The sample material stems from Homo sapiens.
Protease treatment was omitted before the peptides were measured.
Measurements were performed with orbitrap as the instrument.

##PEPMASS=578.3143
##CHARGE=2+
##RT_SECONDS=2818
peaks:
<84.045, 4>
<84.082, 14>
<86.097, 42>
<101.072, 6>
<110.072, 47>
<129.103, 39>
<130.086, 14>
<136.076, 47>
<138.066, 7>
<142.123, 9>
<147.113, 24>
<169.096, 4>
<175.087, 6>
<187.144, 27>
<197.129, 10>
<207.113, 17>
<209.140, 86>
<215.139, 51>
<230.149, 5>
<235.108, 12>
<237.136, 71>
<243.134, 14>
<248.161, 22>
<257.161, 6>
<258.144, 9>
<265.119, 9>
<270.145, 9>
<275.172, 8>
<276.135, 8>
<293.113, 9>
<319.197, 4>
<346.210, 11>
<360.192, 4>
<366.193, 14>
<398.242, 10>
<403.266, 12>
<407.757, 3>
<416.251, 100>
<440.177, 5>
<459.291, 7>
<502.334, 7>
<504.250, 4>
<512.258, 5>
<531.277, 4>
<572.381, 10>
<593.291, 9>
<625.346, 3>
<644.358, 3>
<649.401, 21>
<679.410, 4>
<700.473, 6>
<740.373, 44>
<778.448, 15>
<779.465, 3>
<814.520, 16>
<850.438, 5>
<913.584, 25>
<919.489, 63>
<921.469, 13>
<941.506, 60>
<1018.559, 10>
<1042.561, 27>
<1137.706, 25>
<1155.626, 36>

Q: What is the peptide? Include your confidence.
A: HVFQIDPATK
Confidence in the match: 99%
Lower-ranked matches: none

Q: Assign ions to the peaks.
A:
ion	m/z
y4	416.25
a2	209.14
b2	237.14
y8	919.49
immonium H	110.07
b6	740.37
immonium L/I	86.10
y1-H2O	129.10
y1	147.11
y2	248.16
y1-NH3	130.09
b3-H2O	366.19
immonium K-NH3	84.08
y9	1018.56
y4-H2O	398.24
PAT internal	270.15
FQ internal	276.14
immonium Q	101.07
b4	512.26
y2-H2O	230.15
PA internal	169.10
y5	531.28
FQID internal	504.25
immonium Q-NH3	84.05
y3	319.20
y6	644.36
b5	625.35
Apparently also in the isolation window: EIVNKLIAQK, 2+, precursor 578.36. Ions: b2 243.13, y2 275.17, y3 346.21, y4 459.29, y5 572.38, y6 700.47, y7 814.52, y8 913.58